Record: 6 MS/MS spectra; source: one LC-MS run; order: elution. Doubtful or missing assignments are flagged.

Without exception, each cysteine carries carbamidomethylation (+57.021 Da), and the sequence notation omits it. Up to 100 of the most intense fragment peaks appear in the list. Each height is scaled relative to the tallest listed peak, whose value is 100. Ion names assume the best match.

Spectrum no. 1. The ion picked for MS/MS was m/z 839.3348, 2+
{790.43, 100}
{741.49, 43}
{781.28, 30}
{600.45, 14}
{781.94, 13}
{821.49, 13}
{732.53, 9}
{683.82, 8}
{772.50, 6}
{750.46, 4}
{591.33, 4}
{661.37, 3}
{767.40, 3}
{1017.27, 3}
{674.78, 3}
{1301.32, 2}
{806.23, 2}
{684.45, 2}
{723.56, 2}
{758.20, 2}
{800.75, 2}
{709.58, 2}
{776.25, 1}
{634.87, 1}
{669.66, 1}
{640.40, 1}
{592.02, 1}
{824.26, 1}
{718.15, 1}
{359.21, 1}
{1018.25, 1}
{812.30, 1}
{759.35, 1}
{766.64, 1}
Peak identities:
661.37 y7
600.45 y12^2
683.82 y13^2 +S[Phospho]
767.40 y14^2 +S[Phospho]
1017.27 b9
591.33 y12-H2O^2
674.78 y13-H2O^2
1301.32 b13-H2O
790.43 prec-H3PO4^2
1018.25 b9+i
Best candidate: SGS[Phospho]S[Phospho]PGLRDGSGTPSR
Match confidence: 70%
Alternatives: S[Phospho]GSS[Phospho]PGLRDGSGTPSR [5%]

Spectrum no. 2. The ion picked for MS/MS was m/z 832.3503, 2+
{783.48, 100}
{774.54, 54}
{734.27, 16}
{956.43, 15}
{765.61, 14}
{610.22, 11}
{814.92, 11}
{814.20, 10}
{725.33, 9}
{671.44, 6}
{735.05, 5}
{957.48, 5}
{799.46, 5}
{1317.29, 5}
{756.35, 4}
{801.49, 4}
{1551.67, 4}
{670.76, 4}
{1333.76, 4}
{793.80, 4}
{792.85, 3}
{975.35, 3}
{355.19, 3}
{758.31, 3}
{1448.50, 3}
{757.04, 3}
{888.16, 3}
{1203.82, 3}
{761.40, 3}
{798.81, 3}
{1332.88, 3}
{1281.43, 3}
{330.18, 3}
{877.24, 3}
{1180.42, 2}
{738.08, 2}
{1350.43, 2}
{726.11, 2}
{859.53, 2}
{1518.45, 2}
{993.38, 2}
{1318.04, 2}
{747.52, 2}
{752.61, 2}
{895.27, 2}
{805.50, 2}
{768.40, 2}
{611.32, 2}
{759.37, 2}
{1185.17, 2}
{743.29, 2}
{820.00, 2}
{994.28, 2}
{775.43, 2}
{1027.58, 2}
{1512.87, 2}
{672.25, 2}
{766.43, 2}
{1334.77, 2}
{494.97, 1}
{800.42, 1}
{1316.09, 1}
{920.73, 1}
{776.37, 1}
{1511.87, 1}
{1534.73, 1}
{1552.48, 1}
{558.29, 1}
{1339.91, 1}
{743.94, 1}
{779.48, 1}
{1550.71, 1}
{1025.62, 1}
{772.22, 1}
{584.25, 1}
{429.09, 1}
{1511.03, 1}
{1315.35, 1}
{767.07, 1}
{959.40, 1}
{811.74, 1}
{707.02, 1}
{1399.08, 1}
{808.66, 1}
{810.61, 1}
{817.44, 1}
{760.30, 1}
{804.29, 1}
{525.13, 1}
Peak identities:
671.44 y6
758.31 y7 +S
859.53 y8 +T
956.43 y9 +P
1180.42 y11 +GS[Phospho]
1281.43 y12 +T
1448.50 y13 +S[Phospho]
993.38 b9
330.18 y3-NH3
1350.43 y13-H3PO4
1518.45 y14-NH3
888.16 b8-H2O
895.27 b9-H3PO4
975.35 b9-H2O
355.19 a3
610.22 b6-H3PO4 or b12-H3PO4^2
783.48 prec-H3PO4^2
672.25 y6+i
759.37 y7+i
957.48 y9+i
994.28 b9+i
Best candidate: KSS[Phospho]TGS[Phospho]PTSPINAEK
Match confidence: 65%
Alternatives: KS[Phospho]STGS[Phospho]PTSPINAEK [15%]; KSST[Phospho]GS[Phospho]PTSPINAEK [15%]

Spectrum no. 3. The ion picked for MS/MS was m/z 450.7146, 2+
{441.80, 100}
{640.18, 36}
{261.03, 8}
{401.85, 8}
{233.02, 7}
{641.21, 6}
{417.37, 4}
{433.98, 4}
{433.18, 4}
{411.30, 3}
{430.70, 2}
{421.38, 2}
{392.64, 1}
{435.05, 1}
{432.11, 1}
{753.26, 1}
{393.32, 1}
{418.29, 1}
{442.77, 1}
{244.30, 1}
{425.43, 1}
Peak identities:
411.30 y3 +S[Phospho]PK
640.18 y5 +TQ
261.03 b2 +FL
233.02 a2
441.80 prec-H2O^2
641.21 y5+i
Best candidate: FLTQS[Phospho]PK
Match confidence: 45%
Alternatives: none found

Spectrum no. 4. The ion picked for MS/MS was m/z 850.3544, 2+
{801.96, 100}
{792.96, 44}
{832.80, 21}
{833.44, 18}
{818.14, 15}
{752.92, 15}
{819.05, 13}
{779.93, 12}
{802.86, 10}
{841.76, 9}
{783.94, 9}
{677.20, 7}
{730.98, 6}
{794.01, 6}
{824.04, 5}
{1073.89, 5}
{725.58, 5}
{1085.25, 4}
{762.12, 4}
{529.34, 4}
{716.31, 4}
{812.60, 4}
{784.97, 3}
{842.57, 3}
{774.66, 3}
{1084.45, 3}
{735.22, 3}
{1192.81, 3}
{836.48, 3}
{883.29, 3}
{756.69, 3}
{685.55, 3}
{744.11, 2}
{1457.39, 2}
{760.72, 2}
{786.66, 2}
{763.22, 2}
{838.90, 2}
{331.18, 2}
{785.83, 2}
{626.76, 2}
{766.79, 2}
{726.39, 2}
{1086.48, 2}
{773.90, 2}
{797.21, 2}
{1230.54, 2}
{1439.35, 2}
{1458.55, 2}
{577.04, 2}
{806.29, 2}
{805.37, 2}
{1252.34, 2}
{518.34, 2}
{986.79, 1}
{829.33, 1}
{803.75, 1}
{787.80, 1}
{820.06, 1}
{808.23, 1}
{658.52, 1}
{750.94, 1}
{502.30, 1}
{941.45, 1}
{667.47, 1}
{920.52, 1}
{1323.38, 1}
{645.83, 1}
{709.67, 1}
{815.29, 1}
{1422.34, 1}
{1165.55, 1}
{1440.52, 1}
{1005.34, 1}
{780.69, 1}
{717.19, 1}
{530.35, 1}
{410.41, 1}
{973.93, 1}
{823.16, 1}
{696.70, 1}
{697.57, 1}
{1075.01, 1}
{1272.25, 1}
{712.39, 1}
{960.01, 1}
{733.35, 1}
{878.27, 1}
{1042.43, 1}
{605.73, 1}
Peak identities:
331.18 y3 +SPK
529.34 y5 +PT
1084.45 y9
725.58 y12^2 +PTS[Phospho]
530.35 y5+i
Best candidate: YSPTS[Phospho]PKYS[Phospho]PTSPK
Match confidence: 65%
Alternatives: YS[Phospho]PTSPKYS[Phospho]PTSPK [15%]

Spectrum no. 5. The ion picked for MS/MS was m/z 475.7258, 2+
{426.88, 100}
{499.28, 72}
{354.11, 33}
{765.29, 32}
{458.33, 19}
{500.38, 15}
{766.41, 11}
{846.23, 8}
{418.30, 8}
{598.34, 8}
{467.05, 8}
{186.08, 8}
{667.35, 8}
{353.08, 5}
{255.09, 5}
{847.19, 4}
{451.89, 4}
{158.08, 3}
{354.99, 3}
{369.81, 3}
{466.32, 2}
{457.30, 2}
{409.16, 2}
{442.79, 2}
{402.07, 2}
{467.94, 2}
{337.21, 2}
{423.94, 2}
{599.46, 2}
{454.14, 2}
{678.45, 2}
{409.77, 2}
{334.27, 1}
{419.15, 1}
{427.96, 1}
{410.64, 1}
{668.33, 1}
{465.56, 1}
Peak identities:
499.28 y4
598.34 y5 +V
765.29 y6 +S[Phospho]
186.08 b2 +NA
353.08 b3 +S[Phospho]
667.35 y6-H3PO4
369.81 y7-H3PO4^2
255.09 b3-H3PO4
354.11 b4-H3PO4
426.88 prec-H3PO4^2
354.99 b4-H3PO4+i
500.38 y4+i
599.46 y5+i
668.33 y6-H3PO4+i
766.41 y6+i
Best candidate: NAS[Phospho]VPNLR
Match confidence: 95%
Alternatives: none found
PTMs: phosphorylation on S3
Calculated monoisotopic mass: 949.4382 Da
Matched intensity: 79%
Bonds covered: 3 of 7
Protein match: Mitochondrial fission regulator 1-like (Mtfr1l, Q9CWE0)

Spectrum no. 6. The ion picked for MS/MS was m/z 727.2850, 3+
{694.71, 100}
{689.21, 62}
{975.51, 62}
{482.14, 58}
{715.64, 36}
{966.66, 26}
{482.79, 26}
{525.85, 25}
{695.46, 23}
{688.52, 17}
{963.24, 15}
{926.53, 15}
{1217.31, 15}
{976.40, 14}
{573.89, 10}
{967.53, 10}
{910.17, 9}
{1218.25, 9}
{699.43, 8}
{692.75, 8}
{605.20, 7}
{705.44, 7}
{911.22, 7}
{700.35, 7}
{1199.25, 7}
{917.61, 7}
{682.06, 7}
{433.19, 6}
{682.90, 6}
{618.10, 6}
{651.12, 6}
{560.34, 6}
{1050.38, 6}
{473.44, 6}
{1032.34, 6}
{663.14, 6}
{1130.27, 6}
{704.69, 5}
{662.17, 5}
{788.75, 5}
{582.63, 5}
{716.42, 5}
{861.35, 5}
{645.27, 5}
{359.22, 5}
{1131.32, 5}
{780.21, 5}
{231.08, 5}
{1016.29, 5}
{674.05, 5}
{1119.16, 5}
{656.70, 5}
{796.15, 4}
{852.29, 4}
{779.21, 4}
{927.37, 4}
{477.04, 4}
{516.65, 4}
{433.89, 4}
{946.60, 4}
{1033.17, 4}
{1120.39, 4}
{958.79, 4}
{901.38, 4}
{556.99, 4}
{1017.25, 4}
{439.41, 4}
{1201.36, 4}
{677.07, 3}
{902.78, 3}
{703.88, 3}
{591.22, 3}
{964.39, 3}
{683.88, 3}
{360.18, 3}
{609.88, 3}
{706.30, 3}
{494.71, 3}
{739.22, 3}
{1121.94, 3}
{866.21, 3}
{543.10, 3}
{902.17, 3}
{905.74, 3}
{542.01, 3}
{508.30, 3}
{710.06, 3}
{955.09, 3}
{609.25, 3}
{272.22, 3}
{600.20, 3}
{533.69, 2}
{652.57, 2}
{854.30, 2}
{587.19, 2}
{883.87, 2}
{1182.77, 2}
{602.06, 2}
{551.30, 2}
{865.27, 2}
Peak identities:
272.22 y2 +PR
359.22 y3 +S
699.43 y6 +PQD
866.21 y7 +S[Phospho]
963.24 y8 +P
482.14 y8^2
1050.38 y9 +S
525.85 y9^2
910.17 y15^2
975.51 y16^2 +M
231.08 b2 +TE
477.04 b4 +MD
605.20 b5 +K
1016.29 b8 +S[Phospho]PF
1130.27 b9 +N
1217.31 b10 +S
865.27 y8-H3PO4
573.89 y10-H2O^2
926.53 y16-H3PO4^2
560.34 b10-H3PO4^2
692.75 b12-H3PO4^2
905.74 b16-H3PO4^2
966.66 y16-H2O^2 or y16-NH3^2
694.71 prec-H3PO4^3
964.39 y8+i
1017.25 b8+i
1131.32 b9+i
1218.25 b10+i
Best candidate: TEMDKS[Phospho]PFNSPS[Phospho]PQDSPR
Match confidence: 95%
Alternatives: none found
PTMs: phosphorylation on S6 and phosphorylation on S12
Calculated monoisotopic mass: 2178.8330 Da
Matched intensity: 48%
Bonds covered: 11 of 17
Protein match: Nuclear factor 1 C-type (Nfic, P70255)

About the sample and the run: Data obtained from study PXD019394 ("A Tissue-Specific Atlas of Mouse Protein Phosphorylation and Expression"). Sample from Mus musculus. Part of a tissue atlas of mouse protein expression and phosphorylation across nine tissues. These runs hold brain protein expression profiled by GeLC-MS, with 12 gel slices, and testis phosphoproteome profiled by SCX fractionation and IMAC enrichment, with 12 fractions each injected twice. Conditions of this sample: run type: fraction series; material: testis; extract: phosphopeptides, SCX-IMAC enrichment; fraction: 5. Protease used: trypsin. The instrument in this experiment was LTQ Orbitrap; ions were fragmented by CID. Fragment tolerance: 0.5 m/z.